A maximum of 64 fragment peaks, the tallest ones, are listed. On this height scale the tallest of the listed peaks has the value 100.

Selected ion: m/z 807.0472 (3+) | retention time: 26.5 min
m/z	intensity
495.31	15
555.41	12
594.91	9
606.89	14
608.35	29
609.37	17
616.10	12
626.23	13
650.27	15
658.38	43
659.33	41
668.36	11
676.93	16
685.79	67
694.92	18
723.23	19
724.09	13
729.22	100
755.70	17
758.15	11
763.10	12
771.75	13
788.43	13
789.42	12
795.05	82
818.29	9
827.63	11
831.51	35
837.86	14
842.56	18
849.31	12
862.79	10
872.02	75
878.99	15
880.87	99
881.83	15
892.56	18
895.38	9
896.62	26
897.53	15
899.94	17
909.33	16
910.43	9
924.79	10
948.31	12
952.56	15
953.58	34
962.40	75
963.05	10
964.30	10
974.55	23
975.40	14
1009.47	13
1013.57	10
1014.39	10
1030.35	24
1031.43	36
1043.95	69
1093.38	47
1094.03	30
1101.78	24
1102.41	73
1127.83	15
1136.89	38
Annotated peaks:
y6+: 758.15
y8+: 974.55
y9+: 1031.43
y10+: 1102.41
y12++: 676.93
b7+: 626.23
b10+: 909.33
b13++: 616.10
b15++: 694.92
b18++: 831.51
b19++: 880.87
b20++: 962.40
b21++: 1043.95
b23++: 1136.89
b7-H2O+: 608.35
b15-H2O++: 685.79
b19-H2O++: 872.02
b20-H2O++: 953.58
b8+ or b16++: 723.23
b10+ iso1: 910.43
y8+ iso1: 975.40
Suggested sequence: NTPAGNAPSVGTYSAGDTVYYN[Deamidated]AK (confidence 85%)
Formula: C105H155N27O39; Calculated mass: 2418.0975 Da; Mass error: +9.2 ppm; Matched intensity: 48%; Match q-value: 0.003; Protein match: Cell wall hydrolase/muramidase (acm2, F9URD9); Protein positions: 659-682; Residues whose order the peaks leave open: N1-A7, P8-V10, G11-T12, D17-T18, N22-A23

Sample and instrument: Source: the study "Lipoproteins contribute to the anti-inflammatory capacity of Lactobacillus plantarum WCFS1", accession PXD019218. Species of origin: Lactiplantibacillus plantarum WCFS1. The sample: strain: WCFS1; material: culture supernatant proteins; medium: chemically defined medium; extract: TCA precipitation, SDS-PAGE gel slices; genotype: lgt deletion mutant; fraction: gel slice 2. The proteins were cleaved with trypsin. Instrument = LTQ Orbitrap; fragmentation = CID. The fragment scans are low resolution (about ±0.5 m/z).